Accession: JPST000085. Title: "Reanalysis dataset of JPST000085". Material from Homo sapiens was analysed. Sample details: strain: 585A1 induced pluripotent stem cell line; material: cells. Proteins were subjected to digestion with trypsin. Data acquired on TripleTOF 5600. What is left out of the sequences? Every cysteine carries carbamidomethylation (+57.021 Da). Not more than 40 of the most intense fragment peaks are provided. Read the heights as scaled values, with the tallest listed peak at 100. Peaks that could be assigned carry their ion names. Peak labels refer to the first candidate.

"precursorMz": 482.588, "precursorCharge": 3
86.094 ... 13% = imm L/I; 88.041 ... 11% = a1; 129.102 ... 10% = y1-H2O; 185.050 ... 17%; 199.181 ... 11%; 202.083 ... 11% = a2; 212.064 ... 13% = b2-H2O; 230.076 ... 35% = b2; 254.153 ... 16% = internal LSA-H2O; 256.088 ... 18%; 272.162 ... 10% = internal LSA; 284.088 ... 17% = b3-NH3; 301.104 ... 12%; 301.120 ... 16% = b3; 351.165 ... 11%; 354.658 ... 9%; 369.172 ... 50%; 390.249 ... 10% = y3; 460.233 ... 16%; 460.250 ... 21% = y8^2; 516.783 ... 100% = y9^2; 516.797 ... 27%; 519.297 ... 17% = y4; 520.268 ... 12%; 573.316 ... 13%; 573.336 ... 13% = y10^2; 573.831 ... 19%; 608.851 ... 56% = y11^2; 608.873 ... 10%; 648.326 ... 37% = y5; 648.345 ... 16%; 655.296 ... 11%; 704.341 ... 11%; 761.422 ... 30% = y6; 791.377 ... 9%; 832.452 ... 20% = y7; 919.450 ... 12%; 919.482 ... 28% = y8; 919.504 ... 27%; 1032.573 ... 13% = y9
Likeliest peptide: DNALLSAIEESRK
Reliability: 99%
Mods: none
Molecular formula: C60H104N18O23
Theoretical neutral mass: 1444.7522 Da
Explained intensity: 62%
Bond coverage: 9 of 12
Order taken from the database: D1-N2, S11-K13